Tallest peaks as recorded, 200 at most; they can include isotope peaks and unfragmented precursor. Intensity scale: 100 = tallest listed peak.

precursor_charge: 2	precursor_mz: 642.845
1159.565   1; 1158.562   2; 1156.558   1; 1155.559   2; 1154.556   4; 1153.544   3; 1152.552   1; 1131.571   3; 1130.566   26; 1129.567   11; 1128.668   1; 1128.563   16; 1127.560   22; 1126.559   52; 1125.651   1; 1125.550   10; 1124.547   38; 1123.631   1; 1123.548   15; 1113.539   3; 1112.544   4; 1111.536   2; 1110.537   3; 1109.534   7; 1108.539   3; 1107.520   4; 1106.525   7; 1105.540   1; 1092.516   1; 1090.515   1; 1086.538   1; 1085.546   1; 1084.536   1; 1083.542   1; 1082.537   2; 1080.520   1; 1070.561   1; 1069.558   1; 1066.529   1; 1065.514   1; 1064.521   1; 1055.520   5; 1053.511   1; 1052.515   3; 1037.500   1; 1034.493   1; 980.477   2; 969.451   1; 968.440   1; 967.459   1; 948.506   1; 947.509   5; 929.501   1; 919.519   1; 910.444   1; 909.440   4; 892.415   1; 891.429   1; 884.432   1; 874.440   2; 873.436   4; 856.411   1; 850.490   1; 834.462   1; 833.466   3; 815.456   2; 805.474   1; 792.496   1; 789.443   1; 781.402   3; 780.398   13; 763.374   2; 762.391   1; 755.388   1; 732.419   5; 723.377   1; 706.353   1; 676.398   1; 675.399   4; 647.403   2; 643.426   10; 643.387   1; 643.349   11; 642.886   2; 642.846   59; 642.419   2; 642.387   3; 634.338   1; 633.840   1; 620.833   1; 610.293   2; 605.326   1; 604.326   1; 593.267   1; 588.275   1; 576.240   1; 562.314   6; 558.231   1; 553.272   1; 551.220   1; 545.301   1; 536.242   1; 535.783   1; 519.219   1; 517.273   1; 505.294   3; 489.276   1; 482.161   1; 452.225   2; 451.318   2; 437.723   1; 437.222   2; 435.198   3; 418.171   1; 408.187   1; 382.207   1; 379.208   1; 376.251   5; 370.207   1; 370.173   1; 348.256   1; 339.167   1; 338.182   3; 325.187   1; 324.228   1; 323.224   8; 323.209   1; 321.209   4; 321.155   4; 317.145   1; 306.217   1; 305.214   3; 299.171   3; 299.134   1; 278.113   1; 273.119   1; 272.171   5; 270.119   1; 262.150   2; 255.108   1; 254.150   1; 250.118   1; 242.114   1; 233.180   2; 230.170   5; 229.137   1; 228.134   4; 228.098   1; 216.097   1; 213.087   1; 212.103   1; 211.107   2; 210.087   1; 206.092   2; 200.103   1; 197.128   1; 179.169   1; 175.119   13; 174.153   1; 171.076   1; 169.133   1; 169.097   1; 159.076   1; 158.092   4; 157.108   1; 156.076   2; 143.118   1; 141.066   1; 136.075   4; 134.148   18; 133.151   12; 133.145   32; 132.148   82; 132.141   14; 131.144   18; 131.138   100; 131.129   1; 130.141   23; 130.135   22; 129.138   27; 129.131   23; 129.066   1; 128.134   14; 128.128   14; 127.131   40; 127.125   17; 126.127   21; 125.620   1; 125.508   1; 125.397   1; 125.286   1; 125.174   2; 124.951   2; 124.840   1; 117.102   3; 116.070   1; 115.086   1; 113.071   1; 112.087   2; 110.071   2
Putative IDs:
#1 (+304.21)-AEGLGTNYR (confidence 99%)
Modifications: a TMTpro tag on the N-terminus; Calculated monoisotopic mass: 1283.6795 Da; Backbone bonds with an ion: 8 of 8; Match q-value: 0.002; Protein's organism: Homo sapiens; Stretches of unproven order: none
Fragment assignments:
tag reporter 131.138
tag reporter 132.148
parent++ 642.846
tag reporter 127.131
tag reporter 133.145
tag reporter 129.138
tag reporter 129.131
tag reporter 130.141
tag reporter 130.135
tag reporter 126.127
tag reporter 134.148
tag reporter 131.144
tag reporter 127.125
tag reporter 128.128
tag reporter 132.141
tag reporter 128.134
y7 780.398
y1 175.119
tag reporter 133.151
parent++ iso1 643.349
b3 562.314
b7 947.509
b5 732.419
b1 376.251
b4 675.399
imm(Y) 136.075
int GLG 228.134
y8 909.440
y1-NH3 158.092
y2-NH3 321.155
y3-NH3 435.198
y2 338.182
b2 505.294
intact tag 305.214
b6 833.466
y7 iso1 781.402
y5 610.293
a4 647.403
b6-H2O 815.456
y3 452.225
imm(R-NH3) 112.087
y7-NH3 763.374
y5-NH3 593.267
y6 723.377
a1 348.256
parent-H2O++ 633.840
y8-H2O 891.429
int GTN-H2O 255.108
y8 iso1 910.444
int GTN 273.119
a6 805.474
b7 iso1 948.506
y1-H2O 157.108
parent-H2O++ iso1 634.338
y4 553.272
intact tag iso1 306.217
b4 iso1 676.398
y8-NH3 892.415
b6 iso1 834.462
y4-NH3 536.242
int GLG iso1 229.137
y6-NH3 706.353
y7-H2O 762.391
b7-H2O 929.501
a7 919.519

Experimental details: Sample source (organism): Homo sapiens. Enzymatic digestion was performed using trypsin. Precursors were fragmented using HCD; instrument: Orbitrap Exploris 480.